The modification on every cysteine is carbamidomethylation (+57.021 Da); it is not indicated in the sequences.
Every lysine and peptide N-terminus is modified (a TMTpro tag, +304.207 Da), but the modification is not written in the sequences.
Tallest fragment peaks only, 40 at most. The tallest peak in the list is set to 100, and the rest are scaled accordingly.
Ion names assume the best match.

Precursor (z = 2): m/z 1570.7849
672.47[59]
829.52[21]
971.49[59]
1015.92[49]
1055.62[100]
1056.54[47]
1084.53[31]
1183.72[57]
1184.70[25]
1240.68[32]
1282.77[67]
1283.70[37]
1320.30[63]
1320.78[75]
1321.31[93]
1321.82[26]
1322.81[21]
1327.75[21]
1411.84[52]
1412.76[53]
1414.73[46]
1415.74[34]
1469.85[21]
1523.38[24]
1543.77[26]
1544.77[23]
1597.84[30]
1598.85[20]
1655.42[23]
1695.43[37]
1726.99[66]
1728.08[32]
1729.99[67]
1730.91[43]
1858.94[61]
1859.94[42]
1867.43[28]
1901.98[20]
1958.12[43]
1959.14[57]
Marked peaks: y4 (829.52), y6 (1055.62), y8 (1240.68), y9 (1327.75), y10 (1414.73), y11 (1543.77), y12 (1729.99), y13 (1858.94), y14 (1958.12), b3 (672.47), b6 (971.49), b7 (1084.53), b9 (1282.77), b10 (1411.84), b11 (1597.84), b12 (1726.99), y7 or b8 (1183.72), y6 isotope (1056.54), b9 isotope (1283.70), b10 isotope (1412.76), y10 isotope (1415.74), y11 isotope (1544.77), b11 isotope (1598.85), b12 isotope (1728.08), y12 isotope (1730.91), y13 isotope (1859.94), y14 isotope (1959.14)
Candidate peptides: {"GFYPSDIVVEWESSGQPENTYK": "very strong, 99%"}
Monoisotopic mass: 3139.5635 Da
Precursor mass error: -2.6 ppm
Intensity explained: 71%
Bonds covered: 12 of 21
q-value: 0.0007
Observed mass: 3139.555 Da
Stretches of unproven order: G1-Y3, P4-D6, G15-Q16, P17-E18, N19-K22

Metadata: The material is from Macaca mulatta. The proteins had been digested by trypsin. Analysis was carried out on Orbitrap Fusion. Fragment masses are of low resolution, good to about 0.5 m/z.